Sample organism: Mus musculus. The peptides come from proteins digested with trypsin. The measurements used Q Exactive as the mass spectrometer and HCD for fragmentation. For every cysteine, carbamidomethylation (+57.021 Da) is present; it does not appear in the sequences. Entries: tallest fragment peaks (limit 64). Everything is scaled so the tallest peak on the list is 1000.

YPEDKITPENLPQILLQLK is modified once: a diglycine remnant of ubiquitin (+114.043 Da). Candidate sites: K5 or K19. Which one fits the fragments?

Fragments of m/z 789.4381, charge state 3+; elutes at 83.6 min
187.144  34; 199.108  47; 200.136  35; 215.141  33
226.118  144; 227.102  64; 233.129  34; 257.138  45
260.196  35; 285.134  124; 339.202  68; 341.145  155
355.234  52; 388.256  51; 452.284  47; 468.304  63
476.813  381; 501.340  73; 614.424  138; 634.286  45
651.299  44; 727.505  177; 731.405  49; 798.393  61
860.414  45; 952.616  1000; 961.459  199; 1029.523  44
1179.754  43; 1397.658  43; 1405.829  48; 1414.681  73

Take y(8)^2 at 476.813, y(8) at 952.616 and b(7) at 961.459: this evidence fits K5 and not K19. The site of modification is K5; the peptide is YPEDK[GG]ITPENLPQILLQLK.

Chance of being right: 99%
Fragment matches:
* 187.144 = int IT-CO
* 199.108 = int TP
* 215.141 = int IT
* 226.118 = int PQ
* 227.102 = int PE
* 233.129 = a(2)
* 260.196 = y(2)
* 339.202 = int LPQ
* 341.145 = int PEN
* 355.234 = int QIL
* 388.256 = y(3)
* 452.284 = int LPQI
* 468.304 = y(8)-NH3^2
* 476.813 = y(8)^2
* 501.340 = y(4)
* 614.424 = y(5)
* 651.299 = b(10)^2
* 727.505 = y(6)
* 798.393 = int PEDK[GG]IT
* 860.414 = b(6)
* 952.616 = y(8)
* 961.459 = b(7)
* 1179.754 = y(10)
* 1397.658 = b(11)-NH3
* 1405.829 = y(12)
* 1414.681 = b(11)